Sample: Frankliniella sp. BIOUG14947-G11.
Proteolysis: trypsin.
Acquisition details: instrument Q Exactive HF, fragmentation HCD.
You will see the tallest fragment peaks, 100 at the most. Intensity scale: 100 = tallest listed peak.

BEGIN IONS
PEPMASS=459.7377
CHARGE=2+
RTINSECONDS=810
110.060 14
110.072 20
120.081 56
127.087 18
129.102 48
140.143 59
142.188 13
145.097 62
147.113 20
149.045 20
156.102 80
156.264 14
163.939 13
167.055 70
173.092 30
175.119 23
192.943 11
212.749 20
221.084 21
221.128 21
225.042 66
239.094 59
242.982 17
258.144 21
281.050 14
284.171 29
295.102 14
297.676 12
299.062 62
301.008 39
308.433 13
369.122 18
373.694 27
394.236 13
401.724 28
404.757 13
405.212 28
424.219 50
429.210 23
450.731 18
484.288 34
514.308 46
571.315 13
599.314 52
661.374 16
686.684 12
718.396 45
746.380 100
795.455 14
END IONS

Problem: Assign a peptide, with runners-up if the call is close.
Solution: ATFDK(+72.02)HK
Conf.: 90%

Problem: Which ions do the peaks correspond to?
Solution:
- 147.11: y(1)
- 284.17: y(2)
- 484.29: y(3)
- 599.31: y(4)
- 746.38: y(5)
- 373.69: y(5)²⁺
- 424.22: y(6)²⁺
- 173.09: b(2)
- 129.10: y(1)-H2O
- 145.10: a(2)
- 450.73: prec-H2O²⁺
- 110.07: imm H
- 120.08: imm F

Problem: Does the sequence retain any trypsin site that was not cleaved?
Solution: None present.